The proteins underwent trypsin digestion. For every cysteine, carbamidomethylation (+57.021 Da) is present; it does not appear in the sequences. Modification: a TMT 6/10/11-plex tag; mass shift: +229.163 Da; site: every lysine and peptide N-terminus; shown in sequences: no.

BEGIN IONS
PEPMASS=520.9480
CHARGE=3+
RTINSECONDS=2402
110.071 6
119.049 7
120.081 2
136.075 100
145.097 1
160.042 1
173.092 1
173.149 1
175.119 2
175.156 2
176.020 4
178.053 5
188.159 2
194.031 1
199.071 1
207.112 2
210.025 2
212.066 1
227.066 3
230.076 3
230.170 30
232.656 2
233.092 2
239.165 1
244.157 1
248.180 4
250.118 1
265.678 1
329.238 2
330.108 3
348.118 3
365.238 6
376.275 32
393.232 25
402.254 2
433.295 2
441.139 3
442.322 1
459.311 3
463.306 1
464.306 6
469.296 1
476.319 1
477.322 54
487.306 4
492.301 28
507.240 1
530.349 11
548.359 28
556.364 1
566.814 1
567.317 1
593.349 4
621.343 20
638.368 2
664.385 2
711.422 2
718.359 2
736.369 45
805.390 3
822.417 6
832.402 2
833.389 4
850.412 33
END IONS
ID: YVEDNYATK
Estimated confidence: 0.99
Modifications: only the fixed ones
Formula: C65[13C]8H111N13[15N]2O22
Calculated mass: 1559.8237 Da
Error: -1.0 ppm
Explained intensity: 83%
Bonds covered: 8 of 8
Observed mass: 1559.822 Da
Stretches of unproven order: none
Labelled peaks: y1 at 376.275; y2 at 477.322; y2^2 at 239.165; y3 at 548.359; y4 at 711.422; b1 at 393.232; b2 at 492.301; b3 at 621.343; b4 at 736.369; b5 at 850.412; y2-H2O at 459.311; y3-H2O at 530.349; y3-H2O^2 at 265.678; b4-H2O at 718.359; b5-H2O at 832.402; b5-NH3 at 833.389; a1 at 365.238; a2 at 464.306; a3 at 593.349; a5 at 822.417; AT-CO internal at 145.097; AT internal at 173.092; DN internal at 230.076; immonium Y at 136.075; cleaved tag at 230.170